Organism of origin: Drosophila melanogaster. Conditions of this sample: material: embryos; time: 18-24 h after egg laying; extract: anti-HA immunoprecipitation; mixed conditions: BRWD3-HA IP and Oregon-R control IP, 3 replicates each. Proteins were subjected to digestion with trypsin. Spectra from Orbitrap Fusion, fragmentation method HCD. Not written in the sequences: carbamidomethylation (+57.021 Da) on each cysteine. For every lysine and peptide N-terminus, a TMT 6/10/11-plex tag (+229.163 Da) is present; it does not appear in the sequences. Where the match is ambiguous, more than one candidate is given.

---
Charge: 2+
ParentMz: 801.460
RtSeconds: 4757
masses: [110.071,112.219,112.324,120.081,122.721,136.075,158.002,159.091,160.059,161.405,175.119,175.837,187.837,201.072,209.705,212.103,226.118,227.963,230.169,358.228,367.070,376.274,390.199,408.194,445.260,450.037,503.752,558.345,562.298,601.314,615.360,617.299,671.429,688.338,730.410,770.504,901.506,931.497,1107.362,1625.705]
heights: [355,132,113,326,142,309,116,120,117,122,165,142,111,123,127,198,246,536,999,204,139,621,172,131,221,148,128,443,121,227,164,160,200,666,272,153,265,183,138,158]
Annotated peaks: 376.274 [y1 +K] | 931.497 [y5] | 358.228 [b1 +Q] | 445.260 [b2 +S] | 558.345 [b3 +L] | 671.429 [b4 +I] | 408.194 [internal IMY] | 120.081 [imm. F] | 136.075 [imm. Y] | 230.169 [whole tag]
Sequence: QSLIMYFNK, very likely
Modified residues: only the fixed ones; Elemental formula: C69[13C]8H122N14[15N]2O18S; Calculated monoisotopic mass: 1600.9053 Da; Share of listed intensity explained: 39%; Bond coverage: 5 of 8; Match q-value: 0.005; Measured neutral mass: 1600.905 Da